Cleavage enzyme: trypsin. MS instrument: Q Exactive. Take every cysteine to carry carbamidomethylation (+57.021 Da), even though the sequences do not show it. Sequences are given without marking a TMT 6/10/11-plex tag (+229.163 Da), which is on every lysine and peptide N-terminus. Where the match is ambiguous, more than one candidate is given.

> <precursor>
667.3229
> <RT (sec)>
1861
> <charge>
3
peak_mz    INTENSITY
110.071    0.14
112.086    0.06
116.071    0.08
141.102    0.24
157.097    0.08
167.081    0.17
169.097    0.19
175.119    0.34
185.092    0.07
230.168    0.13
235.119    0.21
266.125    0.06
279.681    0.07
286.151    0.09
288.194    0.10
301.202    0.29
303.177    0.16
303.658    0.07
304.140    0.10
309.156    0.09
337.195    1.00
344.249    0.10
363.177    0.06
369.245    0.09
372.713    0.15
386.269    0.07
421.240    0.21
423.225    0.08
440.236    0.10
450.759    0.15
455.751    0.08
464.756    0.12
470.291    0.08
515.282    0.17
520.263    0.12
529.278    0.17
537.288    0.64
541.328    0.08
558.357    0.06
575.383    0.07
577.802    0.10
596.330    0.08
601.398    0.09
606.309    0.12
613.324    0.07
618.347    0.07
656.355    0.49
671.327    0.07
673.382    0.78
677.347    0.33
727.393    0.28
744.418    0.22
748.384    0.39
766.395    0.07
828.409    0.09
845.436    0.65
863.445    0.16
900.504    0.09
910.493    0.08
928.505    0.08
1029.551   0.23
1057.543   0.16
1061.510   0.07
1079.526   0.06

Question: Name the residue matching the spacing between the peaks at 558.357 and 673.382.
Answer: Gap: 115.025 | Match: aspartate (D) | Residue mass: 115.027

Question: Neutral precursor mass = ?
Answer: 1998.947 Da [(m/z − 1.00728) × 3].

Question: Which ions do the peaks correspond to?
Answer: 110.071 imm H, 112.086 imm R-NH3, 141.102 internal AP-CO, 157.097 internal PS-CO, 167.081 internal PS-H2O, 169.097 internal AP, 175.119 y1, 185.092 internal PS, 230.168 whole tag, 235.119 internal PH, 266.125 internal HQ, 279.681 b3^2+, 286.151 y2-NH3, 303.177 y2, 303.658 y5-H3PO4^2+, 337.195 b4^2+, 363.177 internal PHQ, 372.713 b5^2+, 386.269 b1, 421.240 b6^2+, 423.225 y8-H3PO4^2+, 440.236 y3, 455.751 b7-H2O^2+, 464.756 b7^2+, 470.291 b2-NH3, 520.263 y4-NH3, 529.278 b8^2+, 537.288 y4, 541.328 b3-NH3, 558.357 b3, 577.802 b9^2+, 606.309 y5-H3PO4, 613.324 b10^2+, 656.355 b4-NH3, 673.382 b4, 677.347 y6-H3PO4, 727.393 b5-NH3, 744.418 b5, 748.384 y7-H3PO4, 845.436 y8-H3PO4, 900.504 a7, 910.493 b7-H2O, 928.505 b7, 1029.551 a8, 1057.543 b8, 1061.510 y10-H3PO4

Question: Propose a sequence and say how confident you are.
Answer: RTADAPSEPAAS[Phospho]PHQR (confidence 99%)

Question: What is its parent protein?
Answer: Protein FAM171A1 (FAM171A1, Q5VUB5), residues 838 to 853.

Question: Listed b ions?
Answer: b1, b3, b4, b5, b6, b7, b8, b9 and b10.

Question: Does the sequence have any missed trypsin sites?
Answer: 1 altogether: after R1.